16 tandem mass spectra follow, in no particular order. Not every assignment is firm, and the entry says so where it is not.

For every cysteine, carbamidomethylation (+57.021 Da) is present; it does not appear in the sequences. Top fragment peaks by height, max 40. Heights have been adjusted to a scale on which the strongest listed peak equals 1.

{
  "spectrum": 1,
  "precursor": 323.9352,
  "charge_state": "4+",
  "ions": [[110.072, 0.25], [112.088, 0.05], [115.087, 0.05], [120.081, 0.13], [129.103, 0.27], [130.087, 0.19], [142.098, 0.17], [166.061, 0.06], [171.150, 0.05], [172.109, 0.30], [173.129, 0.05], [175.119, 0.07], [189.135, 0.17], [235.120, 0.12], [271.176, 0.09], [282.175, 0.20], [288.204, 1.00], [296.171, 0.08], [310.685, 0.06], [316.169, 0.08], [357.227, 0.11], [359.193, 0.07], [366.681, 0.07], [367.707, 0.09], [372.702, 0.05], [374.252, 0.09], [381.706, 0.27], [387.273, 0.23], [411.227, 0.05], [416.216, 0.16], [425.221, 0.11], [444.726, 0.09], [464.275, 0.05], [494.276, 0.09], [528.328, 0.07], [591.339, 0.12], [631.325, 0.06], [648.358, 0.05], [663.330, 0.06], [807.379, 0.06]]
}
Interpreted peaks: y2 = 288.20 | y1-NH3 = 172.11 | b7^2+ = 381.71 | imm(H) = 110.07 | y3 = 387.27 | y1 = 189.14 | b8-H2O^2+ = 416.22 | b5 = 591.34 | internal PH = 235.12 | b3 = 357.23 | b8^2+ = 425.22 | y2-NH3 = 271.18 | b9-H2O^2+ = 444.73 | b6-NH3^2+ = 316.17 | b5^2+ = 296.17 | b6 = 648.36 | b7-H2O^2+ = 372.70 | imm(R-NH3) = 112.09 | y8-H2O^2+ = 411.23 | a2 = 173.13
Assignment: VTRPHGNSGVVR(me) (probable)
Molecular formula: C54H93N21O16; Monoisotopic mass: 1291.7109 Da; Intensity explained: 64%; Observed mass: 1291.712 Da

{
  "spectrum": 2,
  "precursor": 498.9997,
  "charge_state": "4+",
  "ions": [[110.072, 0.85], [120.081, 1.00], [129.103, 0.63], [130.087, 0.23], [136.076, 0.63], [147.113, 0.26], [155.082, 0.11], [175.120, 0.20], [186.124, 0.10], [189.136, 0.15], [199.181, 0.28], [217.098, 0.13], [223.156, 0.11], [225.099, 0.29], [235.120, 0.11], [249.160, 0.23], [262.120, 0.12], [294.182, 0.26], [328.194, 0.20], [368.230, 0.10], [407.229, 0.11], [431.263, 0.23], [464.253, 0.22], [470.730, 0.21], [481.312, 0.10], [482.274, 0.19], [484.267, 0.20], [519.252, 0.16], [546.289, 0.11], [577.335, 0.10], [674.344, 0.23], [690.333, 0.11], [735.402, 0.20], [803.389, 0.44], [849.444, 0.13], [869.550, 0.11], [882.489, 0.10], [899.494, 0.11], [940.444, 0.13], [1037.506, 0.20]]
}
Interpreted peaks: imm(H) = 110.07 | imm(Y) = 136.08 | y6 = 803.39 | internal SH = 225.10 | a2 = 199.18 | y5 = 674.34 | y3 = 431.26 | y7^2+ = 470.73 | y8 = 1037.51 | y1 = 175.12 | y8^2+ = 519.25 | y7 = 940.44 | y4 = 546.29 | y11^2+ = 690.33 | internal PH = 235.12
Assignment: ILYSHLDNPHEQDIE(me)R (likely); or ILYSHLDNPHEQDIER(me) (unlikely)
The peaks do not settle the modification site.
Observed mass: 1991.970 Da

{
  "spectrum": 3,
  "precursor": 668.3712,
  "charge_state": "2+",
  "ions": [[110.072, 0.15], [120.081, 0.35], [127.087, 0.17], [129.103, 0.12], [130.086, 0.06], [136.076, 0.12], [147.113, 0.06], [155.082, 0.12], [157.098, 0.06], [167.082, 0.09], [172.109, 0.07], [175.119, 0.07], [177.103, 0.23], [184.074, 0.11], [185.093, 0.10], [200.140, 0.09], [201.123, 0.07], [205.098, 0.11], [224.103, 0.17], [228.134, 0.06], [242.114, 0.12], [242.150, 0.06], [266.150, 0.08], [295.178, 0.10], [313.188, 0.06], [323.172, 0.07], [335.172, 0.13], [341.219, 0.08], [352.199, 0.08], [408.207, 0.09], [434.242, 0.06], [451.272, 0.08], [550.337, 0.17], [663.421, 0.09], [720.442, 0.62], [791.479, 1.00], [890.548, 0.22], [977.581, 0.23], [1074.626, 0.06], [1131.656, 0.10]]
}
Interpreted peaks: y7 = 791.48 | y6 = 720.44 | imm(F) = 120.08 | y9 = 977.58 | a2 = 177.10 | y8 = 890.55 | internal GP-CO = 127.09 | internal GPS-H2O = 224.10 | y4 = 550.34 | y2-NH3 = 335.17 | internal GP = 155.08 | internal GPS = 242.11 | imm(Y) = 136.08 | b2 = 205.10 | internal PS = 185.09 | y11 = 1131.66 | internal PS-H2O = 167.08 | y5 = 663.42 | y2 = 352.20 | internal VAGI = 341.22 | y3 = 451.27 | y1-NH3 = 172.11 | internal PS-CO = 157.10 | internal VAG = 228.13 | y3-NH3 = 434.24 | y10 = 1074.63 | internal AGI = 242.15
Assignment: GFGPSVAGIVVYR(me) (likely)
Observed mass: 1334.728 Da

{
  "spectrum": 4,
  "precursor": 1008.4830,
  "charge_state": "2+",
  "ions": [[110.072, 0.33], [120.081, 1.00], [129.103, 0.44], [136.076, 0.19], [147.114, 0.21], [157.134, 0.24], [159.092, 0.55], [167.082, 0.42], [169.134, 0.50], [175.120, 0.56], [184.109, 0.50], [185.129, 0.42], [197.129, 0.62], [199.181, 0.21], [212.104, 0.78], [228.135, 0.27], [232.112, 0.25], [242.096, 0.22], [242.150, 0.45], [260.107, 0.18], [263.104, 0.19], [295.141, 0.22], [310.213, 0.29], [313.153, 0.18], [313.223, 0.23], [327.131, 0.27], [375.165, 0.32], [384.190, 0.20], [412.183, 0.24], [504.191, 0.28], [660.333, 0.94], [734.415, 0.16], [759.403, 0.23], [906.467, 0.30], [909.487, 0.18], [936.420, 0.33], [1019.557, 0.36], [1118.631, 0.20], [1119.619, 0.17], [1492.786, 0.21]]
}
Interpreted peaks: imm(F) = 120.08 | y6 = 660.33 | y1 = 175.12 | y9 = 1019.56 | internal PNY = 375.17 | y8 = 906.47 | b4-H2O = 504.19 | internal DPN = 327.13 | a2 = 232.11 | y7 = 759.40 | b2-H2O = 242.10 | y13 = 1492.79 | y10 = 1118.63 | imm(Y) = 136.08 | b2 = 260.11
Assignment: QMFDPNYVLFVPVSSDR picked at isotope +2 (likely); or QMFDPN(deam)YVLFVPVSSDR picked at isotope +1 (unlikely)
Either deamidation, or the instrument picked a heavier isotope.
Observed mass: 2014.951 Da (M+2 peak)

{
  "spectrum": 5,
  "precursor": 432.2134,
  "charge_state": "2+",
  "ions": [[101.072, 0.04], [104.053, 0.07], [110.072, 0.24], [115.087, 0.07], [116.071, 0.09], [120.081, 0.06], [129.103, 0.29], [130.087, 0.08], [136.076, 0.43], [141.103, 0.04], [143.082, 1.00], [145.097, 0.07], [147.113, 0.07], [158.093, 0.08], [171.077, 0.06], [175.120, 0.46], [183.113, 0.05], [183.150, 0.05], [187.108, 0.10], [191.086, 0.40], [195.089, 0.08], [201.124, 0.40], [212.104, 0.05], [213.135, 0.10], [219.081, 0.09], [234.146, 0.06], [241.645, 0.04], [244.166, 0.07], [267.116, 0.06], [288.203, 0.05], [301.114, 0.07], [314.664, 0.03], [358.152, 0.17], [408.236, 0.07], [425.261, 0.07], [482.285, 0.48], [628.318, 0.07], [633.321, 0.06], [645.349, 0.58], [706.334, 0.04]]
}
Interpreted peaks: y5 = 645.35 | y4 = 482.29 | y1 = 175.12 | imm(Y) = 136.08 | a2 = 191.09 | imm(H) = 110.07 | internal YGH = 358.15 | b2 = 219.08 | internal GH = 195.09 | y1-NH3 = 158.09 | y3 = 425.26 | y5-NH3 = 628.32 | y3-NH3 = 408.24 | imm(M) = 104.05 | y2 = 288.20 | y4^2+ = 241.65 | y5-NH3^2+ = 314.66
Assignment: SMYGHIR (confident)
Molecular formula: C37H58N12O10S; Monoisotopic mass: 862.4120 Da; Intensity explained: 53%; Observed mass: 862.412 Da

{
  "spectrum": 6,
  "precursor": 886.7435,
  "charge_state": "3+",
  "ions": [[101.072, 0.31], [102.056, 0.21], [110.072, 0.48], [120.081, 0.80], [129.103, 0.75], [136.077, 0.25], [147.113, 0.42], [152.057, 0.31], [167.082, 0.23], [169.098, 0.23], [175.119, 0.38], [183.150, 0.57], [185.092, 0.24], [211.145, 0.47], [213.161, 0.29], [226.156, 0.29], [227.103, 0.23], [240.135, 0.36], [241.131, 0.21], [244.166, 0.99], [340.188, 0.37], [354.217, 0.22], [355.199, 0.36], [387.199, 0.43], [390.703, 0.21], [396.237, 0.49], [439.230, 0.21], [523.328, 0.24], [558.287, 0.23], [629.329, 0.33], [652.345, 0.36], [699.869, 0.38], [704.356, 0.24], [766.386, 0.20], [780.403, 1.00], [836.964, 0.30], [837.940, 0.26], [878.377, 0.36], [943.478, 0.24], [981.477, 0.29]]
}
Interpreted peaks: b7-H3PO4 = 780.40 | y2 = 244.17 | y1-H2O = 129.10 | internal PL-CO = 183.15 | imm(H) = 110.07 | internal PL = 211.15 | b3 = 387.20 | y1 = 147.11 | internal PLE = 340.19 | b7 = 878.38 | y3-NH3 = 355.20 | b6-H3PO4 = 652.35 | y6 = 629.33 | imm(Q) = 101.07 | y2-H2O = 226.16 | y9 = 981.48 | y5 = 558.29 | internal EP = 227.10 | y3-H2O = 354.22 | b7-H3PO4^2+ = 390.70 | imm(E) = 102.06 | b2-NH3 = 241.13 | b8-H3PO4^2+ = 439.23 | y7 = 766.39
Assignment: TREPS(ph)VQPLESELETNHAADQPK picked at isotope +2 (probable)
Molecular formula: C108H175N32O44P; Monoisotopic mass: 2655.2178 Da; Intensity explained: 64%; Observed mass: 2657.209 Da (M+2 peak)

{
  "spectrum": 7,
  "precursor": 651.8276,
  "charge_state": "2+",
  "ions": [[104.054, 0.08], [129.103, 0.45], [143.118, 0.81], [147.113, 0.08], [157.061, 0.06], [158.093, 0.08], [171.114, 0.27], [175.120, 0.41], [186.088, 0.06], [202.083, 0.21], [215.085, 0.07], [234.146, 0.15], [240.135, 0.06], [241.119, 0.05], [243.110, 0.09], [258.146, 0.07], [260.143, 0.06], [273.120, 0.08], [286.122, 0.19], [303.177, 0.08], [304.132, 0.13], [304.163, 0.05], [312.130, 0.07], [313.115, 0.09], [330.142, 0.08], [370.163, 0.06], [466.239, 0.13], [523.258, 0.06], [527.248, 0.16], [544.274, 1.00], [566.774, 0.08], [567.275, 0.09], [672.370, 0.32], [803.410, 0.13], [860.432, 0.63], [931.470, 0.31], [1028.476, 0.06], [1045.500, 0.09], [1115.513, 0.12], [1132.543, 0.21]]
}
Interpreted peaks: y4 = 544.27 | a2 = 143.12 | y7 = 860.43 | y1 = 175.12 | y5 = 672.37 | y8 = 931.47 | b2 = 171.11 | y10 = 1132.54 | internal SN = 202.08 | y4-NH3 = 527.25 | y8^2+ = 466.24 | y6 = 803.41 | y10-NH3 = 1115.51 | y10^2+ iso1 = 567.28 | internal NAG = 243.11 | y10^2+ = 566.77 | imm(M) = 104.05 | internal SNAG = 330.14 | internal SNA = 273.12 | y1-NH3 = 158.09 | b3 = 258.15 | b3-H2O = 240.14 | y9^2+ = 523.26 | internal PE(me)E = 370.16 | internal NA = 186.09 | internal MK = 260.14 | internal PE(me) = 241.12 | y2 = 304.16
Assignment: GISNAGMKPE(me)ER (likely); or GISNAGMKPEE(me)R (unlikely)
The peaks do not settle the modification site.
Observed mass: 1301.641 Da

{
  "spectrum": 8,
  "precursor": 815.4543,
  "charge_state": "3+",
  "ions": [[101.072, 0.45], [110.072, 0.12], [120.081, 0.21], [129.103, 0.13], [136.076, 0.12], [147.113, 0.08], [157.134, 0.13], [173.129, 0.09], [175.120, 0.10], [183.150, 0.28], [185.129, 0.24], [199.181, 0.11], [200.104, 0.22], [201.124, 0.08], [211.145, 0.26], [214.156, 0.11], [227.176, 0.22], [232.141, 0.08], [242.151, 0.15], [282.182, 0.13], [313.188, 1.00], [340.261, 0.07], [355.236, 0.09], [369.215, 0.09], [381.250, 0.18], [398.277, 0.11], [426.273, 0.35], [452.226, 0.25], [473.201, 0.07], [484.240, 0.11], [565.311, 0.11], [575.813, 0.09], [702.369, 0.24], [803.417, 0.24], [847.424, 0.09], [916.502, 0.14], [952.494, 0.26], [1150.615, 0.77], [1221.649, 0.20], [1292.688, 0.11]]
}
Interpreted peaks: b3 = 313.19 | y10 = 1150.62 | imm(Q) = 101.07 | b4 = 426.27 | internal LP-CO = 183.15 | internal LP = 211.15 | y18^2+ = 952.49 | y4 = 452.23 | y7 = 803.42 | y6 = 702.37 | b2 = 185.13 | internal AQ = 200.10 | internal LL = 227.18 | y11 = 1221.65 | internal QL = 242.15 | y8 = 916.50 | internal PLA = 282.18 | a2 = 157.13 | imm(Y) = 136.08 | imm(H) = 110.07 | y5 = 565.31 | a4 = 398.28 | y12 = 1292.69 | internal LL-CO = 199.18 | internal PLASD = 484.24 | internal QL-CO = 214.16 | y1 = 175.12 | internal QLL = 355.24 | internal PLAS = 369.22 | y10^2+ = 575.81 | y16^2+ = 847.42 | y2 = 232.14
Assignment: LAQLLPLASDQAAPHLTHIGYGR picked at isotope +2 (confident)
Molecular formula: C110H176N32O31; Monoisotopic mass: 2441.3179 Da; Intensity explained: 88%; Observed mass: 2443.341 Da (M+2 peak)

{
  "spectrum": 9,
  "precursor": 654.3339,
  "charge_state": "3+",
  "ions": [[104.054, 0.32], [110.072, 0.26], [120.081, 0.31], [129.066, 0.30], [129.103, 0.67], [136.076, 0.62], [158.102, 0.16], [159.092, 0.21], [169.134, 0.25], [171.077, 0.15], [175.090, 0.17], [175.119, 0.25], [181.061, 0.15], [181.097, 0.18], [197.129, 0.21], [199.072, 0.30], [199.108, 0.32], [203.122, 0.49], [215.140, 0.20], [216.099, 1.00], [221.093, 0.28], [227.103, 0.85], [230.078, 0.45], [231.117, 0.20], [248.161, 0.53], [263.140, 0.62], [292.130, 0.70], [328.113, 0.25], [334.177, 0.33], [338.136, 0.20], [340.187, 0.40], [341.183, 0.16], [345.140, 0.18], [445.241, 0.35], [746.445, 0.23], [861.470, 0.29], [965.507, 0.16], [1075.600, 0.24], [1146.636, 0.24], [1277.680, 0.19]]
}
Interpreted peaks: nothing assigned
Assignment: unidentified
Observed mass: 1959.980 Da

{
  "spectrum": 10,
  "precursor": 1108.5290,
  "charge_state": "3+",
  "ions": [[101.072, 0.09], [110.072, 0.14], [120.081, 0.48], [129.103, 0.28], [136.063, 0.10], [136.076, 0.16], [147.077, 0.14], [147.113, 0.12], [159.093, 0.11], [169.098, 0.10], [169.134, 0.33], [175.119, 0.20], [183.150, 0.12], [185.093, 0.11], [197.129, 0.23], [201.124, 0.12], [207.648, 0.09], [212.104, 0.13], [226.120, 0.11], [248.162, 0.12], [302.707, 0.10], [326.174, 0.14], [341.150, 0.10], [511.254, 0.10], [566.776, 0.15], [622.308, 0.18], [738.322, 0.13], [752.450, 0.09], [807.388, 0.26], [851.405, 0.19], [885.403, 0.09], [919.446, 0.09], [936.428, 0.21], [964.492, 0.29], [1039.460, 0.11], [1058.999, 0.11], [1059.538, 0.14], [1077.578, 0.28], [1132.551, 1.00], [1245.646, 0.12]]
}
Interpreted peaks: y12 = 1132.55 | internal PV-CO = 169.13 | b9-H3PO4 = 964.49 | y1-H2O = 129.10 | b10-H3PO4 = 1077.58 | y9 = 807.39 | internal PV = 197.13 | y10 = 936.43 | b8-H3PO4 = 851.41 | y6 = 622.31 | y12^2+ = 566.78 | internal PVE = 326.17 | b7-H3PO4 = 738.32 | internal PN = 212.10 | internal SL = 201.12 | y1 = 147.11 | y13 = 1245.65 | y2 = 248.16 | imm(W) = 159.09 | internal PVEGGA = 511.25
Assignment: AT(ph)WGPNELLITTANDEASLIPVEGGASASETK picked at isotope +1 (probable)
Molecular formula: C140H225N36O55P; Monoisotopic mass: 3321.5654 Da; Intensity explained: 63%; Observed mass: 3322.565 Da (M+1 peak)

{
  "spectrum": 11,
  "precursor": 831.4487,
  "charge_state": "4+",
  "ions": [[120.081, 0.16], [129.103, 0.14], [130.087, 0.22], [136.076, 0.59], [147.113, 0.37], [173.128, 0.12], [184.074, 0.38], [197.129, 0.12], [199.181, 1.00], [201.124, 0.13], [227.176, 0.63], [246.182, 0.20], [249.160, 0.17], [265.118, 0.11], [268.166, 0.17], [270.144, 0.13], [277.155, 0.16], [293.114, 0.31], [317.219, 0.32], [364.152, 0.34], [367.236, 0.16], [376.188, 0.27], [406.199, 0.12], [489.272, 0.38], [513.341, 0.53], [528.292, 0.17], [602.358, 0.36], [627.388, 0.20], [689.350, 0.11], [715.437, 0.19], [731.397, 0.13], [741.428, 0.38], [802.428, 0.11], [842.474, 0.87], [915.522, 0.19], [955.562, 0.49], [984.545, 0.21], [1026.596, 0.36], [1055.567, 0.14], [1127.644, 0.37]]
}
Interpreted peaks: a2 = 199.18 | y8 = 842.47 | b2 = 227.18 | imm(Y) = 136.08 | y5 = 513.34 | y9 = 955.56 | y7 = 741.43 | b4 = 489.27 | y11 = 1127.64 | y1 = 147.11 | b5 = 602.36 | y10 = 1026.60 | internal YEA = 364.15 | y3 = 317.22 | internal YE = 293.11 | internal IFD = 376.19 | y1-NH3 = 130.09 | b9-H2O = 984.55 | y6 = 627.39 | y2 = 246.18 | b6 = 715.44 | b8 = 915.52 | internal PVA = 268.17 | internal IY-CO = 249.16 | imm(F) = 120.08 | internal PVAV = 367.24 | internal IY = 277.16 | y1-H2O = 129.10 | internal TV = 201.12 | internal IYE = 406.20 | internal TV-CO = 173.13 | internal PV = 197.13 | internal YE-CO = 265.12
Assignment: LIFDLLEASASTVIYEAASSLTALTNNPVAVK picked at isotope +1 (probable)
Molecular formula: C150H245N35O49; Monoisotopic mass: 3320.7755 Da; Intensity explained: 90%; Observed mass: 3321.766 Da (M+1 peak)

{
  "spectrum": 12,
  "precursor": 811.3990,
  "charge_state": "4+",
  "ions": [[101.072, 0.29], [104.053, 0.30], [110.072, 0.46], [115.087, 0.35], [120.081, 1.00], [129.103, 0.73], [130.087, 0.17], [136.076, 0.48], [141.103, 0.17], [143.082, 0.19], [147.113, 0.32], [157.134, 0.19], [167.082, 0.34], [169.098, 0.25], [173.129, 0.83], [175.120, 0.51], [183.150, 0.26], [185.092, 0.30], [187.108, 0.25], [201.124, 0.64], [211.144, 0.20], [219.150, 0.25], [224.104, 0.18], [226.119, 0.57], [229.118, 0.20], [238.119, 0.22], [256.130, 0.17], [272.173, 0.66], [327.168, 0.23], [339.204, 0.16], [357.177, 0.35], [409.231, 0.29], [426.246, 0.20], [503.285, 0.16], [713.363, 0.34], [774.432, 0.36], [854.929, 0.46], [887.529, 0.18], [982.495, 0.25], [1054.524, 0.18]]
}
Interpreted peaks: y2 = 272.17 | b3-H2O = 226.12 | y1 = 175.12 | y15^2+ = 854.93 | imm(H) = 110.07 | a2 = 115.09 | imm(M) = 104.05 | imm(Q) = 101.07 | y3 = 409.23 | y18^2+ = 982.50 | b4-H2O = 327.17 | internal PSA-H2O = 238.12 | b2 = 143.08 | y9 = 1054.52 | internal PSA = 256.13 | internal PLQ = 339.20
Assignment: AATTVLLS(ph)PGAAGSPSAPLQGQMHTAQAHHPR picked at isotope +2 (unlikely); or AATTVLLSPGAAGS(ph)PSAPLQGQMHTAQAHHPR picked at isotope +2 (unlikely); or AAT(ph)TVLLSPGAAGSPSAPLQGQMHTAQAHHPR picked at isotope +2 (unlikely)
The peaks do not settle the modification site.
Observed mass: 3241.567 Da (M+2 peak)

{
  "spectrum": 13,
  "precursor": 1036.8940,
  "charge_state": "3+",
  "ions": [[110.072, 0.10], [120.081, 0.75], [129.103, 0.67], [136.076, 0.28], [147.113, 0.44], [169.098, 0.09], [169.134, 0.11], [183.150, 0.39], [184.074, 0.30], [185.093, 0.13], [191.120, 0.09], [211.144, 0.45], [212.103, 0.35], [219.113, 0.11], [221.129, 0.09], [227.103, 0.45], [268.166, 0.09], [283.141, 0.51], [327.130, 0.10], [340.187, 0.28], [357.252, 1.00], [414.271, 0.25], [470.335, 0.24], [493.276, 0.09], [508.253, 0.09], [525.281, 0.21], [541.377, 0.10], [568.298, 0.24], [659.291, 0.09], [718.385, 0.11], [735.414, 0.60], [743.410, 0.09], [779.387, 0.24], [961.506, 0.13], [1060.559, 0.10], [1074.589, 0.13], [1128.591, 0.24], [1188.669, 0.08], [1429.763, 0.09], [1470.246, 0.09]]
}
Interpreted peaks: y3 = 357.25 | imm(F) = 120.08 | y1-H2O = 129.10 | b7 = 735.41 | internal PNA = 283.14 | internal PE = 227.10 | internal PI = 211.14 | y1 = 147.11 | internal PI-CO = 183.15 | internal NP = 212.10 | internal IPE = 340.19 | internal PELLD = 568.30 | y4 = 470.34 | b5 = 525.28 | b9 = 961.51 | b10 = 1074.59 | b7-NH3 = 718.39 | b4-NH3^2+ = 219.11 | y5 = 541.38 | y13 = 1429.76 | internal AP = 169.10 | internal PNAPI = 493.28 | b5-NH3 = 508.25
Assignment: KNPNAPIPELLDQTFTTVDTELEALPLK picked at isotope +1 (probable)
Molecular formula: C140H227N33O46; Monoisotopic mass: 3106.6438 Da; Intensity explained: 75%; Observed mass: 3107.660 Da (M+1 peak)

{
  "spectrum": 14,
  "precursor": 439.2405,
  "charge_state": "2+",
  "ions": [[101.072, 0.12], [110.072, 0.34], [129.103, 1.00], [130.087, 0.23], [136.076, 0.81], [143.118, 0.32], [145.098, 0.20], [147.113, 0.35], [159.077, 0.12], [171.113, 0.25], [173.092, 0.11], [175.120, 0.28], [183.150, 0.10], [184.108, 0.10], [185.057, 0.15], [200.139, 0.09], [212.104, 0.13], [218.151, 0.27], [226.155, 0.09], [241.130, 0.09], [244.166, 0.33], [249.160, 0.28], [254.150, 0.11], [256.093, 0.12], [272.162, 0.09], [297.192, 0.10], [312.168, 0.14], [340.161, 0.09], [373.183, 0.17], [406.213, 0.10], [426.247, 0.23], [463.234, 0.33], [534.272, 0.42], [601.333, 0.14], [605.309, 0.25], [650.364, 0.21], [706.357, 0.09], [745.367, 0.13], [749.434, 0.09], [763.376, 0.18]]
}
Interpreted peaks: y1-H2O = 129.10 | y6 = 534.27 | y1 = 147.11 | a3 = 244.17 | y5 = 463.23 | a2 = 143.12 | y2 = 218.15 | b2 = 171.11 | y7 = 605.31 | y1-NH3 = 130.09 | internal TA-CO = 145.10 | y9 = 763.38 | y9-H2O = 745.37 | internal GT = 159.08 | internal TA = 173.09 | b3-H2O = 254.15 | y4 = 406.21 | y8 = 706.36 | b3 = 272.16 | y2-H2O = 200.14
Assignment: LGTAAGGMAK picked at isotope +1 (probable)
Molecular formula: C36H65N11O12S; Monoisotopic mass: 875.4535 Da; Intensity explained: 57%; Observed mass: 876.466 Da (M+1 peak)

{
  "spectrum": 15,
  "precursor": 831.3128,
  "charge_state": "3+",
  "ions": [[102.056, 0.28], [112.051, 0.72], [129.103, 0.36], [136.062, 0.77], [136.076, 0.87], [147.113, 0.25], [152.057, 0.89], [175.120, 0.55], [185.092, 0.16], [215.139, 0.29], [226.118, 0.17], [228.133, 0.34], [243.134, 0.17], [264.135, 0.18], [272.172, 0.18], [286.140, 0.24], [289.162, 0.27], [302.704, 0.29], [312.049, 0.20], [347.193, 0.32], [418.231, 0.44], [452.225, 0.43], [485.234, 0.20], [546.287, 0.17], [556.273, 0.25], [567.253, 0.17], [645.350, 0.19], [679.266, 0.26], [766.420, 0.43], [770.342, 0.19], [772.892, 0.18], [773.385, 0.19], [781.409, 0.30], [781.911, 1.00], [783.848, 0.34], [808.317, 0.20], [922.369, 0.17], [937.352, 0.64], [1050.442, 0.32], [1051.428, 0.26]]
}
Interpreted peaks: imm(Y) = 136.08 | b7 = 937.35 | y1 = 175.12 | y4 = 452.23 | b8 = 1050.44 | imm(E) = 102.06 | y3 = 289.16 | b5 = 679.27 | y10-H3PO4 = 1051.43 | b6 = 808.32 | y9-H3PO4 = 922.37 | y5 = 567.25
Assignment: RYEDDEELYEENS(ph)GDDYGGR picked at isotope +1 (probable)
Molecular formula: C99H140N27O47P; Monoisotopic mass: 2489.9133 Da; Intensity explained: 32%; Observed mass: 2490.917 Da (M+1 peak)

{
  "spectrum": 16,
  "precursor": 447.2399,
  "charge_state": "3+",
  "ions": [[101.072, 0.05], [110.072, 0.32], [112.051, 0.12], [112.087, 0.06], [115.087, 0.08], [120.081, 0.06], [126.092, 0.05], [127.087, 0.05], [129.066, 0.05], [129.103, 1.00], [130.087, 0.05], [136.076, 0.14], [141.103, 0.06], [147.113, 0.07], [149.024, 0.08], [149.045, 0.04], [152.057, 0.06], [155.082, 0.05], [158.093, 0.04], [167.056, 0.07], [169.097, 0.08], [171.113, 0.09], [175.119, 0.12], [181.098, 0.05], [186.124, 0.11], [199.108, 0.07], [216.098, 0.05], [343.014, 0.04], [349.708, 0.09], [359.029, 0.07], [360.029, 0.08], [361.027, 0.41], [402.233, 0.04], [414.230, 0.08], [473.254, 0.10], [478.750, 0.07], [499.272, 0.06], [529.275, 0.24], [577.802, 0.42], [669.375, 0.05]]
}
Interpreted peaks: y11^2+ = 577.80 | y10^2+ = 529.28 | y1 = 175.12 | b2 = 186.12 | y7^2+ = 349.71 | b2-NH3 = 169.10 | y8^2+ = 414.23 | y9^2+ = 478.75 | imm(R-NH3) = 112.09 | y1-NH3 = 158.09
Assignment: GKPTEEGAAR(me)GPR (likely); or GKPTEE(me)GAARGPR (unlikely)
The peaks do not settle the modification site.
Observed mass: 1338.698 Da

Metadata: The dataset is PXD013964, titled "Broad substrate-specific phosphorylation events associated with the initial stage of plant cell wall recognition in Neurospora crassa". Taxon: Neurospora crassa. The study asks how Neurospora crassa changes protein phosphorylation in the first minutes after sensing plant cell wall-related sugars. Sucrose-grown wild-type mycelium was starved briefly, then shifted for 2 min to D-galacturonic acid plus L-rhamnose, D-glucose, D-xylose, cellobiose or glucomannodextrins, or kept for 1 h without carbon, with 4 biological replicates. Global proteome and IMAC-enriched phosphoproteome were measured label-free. Digest: trypsin. For these measurements the instrument was Q Exactive.